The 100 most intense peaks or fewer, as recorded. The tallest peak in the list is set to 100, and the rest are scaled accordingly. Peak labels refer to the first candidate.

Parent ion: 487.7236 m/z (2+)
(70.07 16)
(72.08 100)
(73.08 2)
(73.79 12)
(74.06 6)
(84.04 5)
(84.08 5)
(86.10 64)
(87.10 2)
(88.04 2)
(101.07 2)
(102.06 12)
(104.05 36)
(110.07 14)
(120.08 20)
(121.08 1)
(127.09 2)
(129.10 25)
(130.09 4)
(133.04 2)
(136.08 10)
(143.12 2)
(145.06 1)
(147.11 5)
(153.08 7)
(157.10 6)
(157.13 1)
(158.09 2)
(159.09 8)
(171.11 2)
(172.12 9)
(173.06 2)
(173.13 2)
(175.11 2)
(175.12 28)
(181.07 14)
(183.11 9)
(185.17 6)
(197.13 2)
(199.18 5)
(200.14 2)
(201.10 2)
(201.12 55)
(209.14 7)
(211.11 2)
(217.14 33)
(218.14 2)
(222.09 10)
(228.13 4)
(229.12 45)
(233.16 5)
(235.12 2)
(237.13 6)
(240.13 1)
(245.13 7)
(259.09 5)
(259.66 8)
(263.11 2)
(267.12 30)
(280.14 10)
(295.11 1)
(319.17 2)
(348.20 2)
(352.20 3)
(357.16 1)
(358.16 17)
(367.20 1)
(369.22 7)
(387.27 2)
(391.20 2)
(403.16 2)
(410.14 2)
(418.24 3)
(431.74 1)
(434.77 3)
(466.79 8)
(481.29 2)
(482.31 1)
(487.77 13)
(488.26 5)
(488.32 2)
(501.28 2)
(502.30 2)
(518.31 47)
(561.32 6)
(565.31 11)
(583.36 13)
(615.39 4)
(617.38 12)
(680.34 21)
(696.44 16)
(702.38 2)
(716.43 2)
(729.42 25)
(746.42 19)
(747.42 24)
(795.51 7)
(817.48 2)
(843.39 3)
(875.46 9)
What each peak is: y1 175.12, y3 319.17, y4 418.24, y5 565.31, y6 680.34, y7 843.39, b2 295.11, b3 410.14, y1-NH3 158.09, a2 267.12, int FVSG 391.20, Imm-V 72.08, Imm-D 88.04, Imm-M 104.05, Imm-F 120.08, Imm-Y 136.08, Imm-V+i 73.08, Imm-F+i 121.08
Sequence: MYDFVSGR (prob. 0.98)
Precursor error: -0.1 ppm; Backbone bonds with an ion: 6 of 7; Source protein: Glycerol-3-phosphate dehydrogenase (NEMVEDRAFT_v1g246617, A7SPN7); Location: 133-140; Organism: Nematostella vectensis; Stretches of unproven order: S6-G7

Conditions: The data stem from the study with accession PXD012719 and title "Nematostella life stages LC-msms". The sample analysed here came from Nematostella vectensis. Protein cleavage by trypsin. Run on Q Exactive. Multiply charged fragments may be listed at their singly charged m/z, since the data were charge-deconvoluted.